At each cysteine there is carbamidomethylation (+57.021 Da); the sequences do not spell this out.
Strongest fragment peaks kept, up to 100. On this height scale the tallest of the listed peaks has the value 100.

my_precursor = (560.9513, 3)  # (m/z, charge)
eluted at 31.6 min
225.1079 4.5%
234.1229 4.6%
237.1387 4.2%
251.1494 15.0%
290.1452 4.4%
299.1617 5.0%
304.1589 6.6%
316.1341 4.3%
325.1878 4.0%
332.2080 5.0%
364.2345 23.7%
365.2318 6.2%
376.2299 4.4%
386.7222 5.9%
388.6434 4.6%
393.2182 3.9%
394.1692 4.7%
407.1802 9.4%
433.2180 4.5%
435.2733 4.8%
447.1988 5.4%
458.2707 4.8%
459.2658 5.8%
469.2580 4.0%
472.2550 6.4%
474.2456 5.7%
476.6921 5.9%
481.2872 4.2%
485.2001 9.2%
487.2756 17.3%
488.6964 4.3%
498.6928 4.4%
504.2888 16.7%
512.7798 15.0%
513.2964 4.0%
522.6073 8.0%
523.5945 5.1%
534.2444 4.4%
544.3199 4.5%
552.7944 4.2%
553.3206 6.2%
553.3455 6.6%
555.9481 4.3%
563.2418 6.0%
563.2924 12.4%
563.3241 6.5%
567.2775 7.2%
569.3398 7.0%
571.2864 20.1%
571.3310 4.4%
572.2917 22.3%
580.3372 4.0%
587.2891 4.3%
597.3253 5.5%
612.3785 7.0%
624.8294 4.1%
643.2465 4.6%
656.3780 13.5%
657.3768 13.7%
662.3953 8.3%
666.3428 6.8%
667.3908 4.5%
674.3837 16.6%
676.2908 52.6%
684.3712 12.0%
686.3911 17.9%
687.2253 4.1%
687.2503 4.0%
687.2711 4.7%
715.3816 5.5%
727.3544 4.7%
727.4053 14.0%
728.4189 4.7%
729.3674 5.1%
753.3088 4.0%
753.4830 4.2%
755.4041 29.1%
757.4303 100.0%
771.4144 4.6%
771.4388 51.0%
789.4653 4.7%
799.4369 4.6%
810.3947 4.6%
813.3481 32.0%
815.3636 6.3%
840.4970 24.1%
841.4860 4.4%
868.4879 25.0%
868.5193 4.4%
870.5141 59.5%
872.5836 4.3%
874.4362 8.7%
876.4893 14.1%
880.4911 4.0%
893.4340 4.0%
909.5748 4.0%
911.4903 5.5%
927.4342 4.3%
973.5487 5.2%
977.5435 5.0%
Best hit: DRDLALALHNEEER [very high, 99%]
Modified residues: none; Elemental formula: C69H113N23O26; Monoisotopic mass: 1679.8227 Da; Precursor mass error: +5.6 ppm; Intensity explained: 23%; Cleavages seen: 8 of 13; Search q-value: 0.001; Residues whose order the peaks leave open: R2-A5, N10-E11, E13-R14
Fragment ions: 304.1589 (y(2)+); 407.1802 (y(6)++); 522.6073 (y(13)+++); 571.2864 (b(5)+); 624.8294 (b(11)++); 656.3780 (a(6)+); 676.2908 (y(5)+); 684.3712 (b(6)+); 755.4041 (b(7)+); 813.3481 (y(6)+); 840.4970 (a(8)+); 868.4879 (b(8)+)

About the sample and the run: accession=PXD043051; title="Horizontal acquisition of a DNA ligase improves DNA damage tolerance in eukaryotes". Sampled organism(s): Adineta vaga. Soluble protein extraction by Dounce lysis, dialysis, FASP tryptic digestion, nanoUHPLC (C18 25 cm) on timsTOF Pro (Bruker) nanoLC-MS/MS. The sample: material: whole animal soluble protein extract. Peptides were produced with trypsin as the protease. MS used: timsTOF Pro.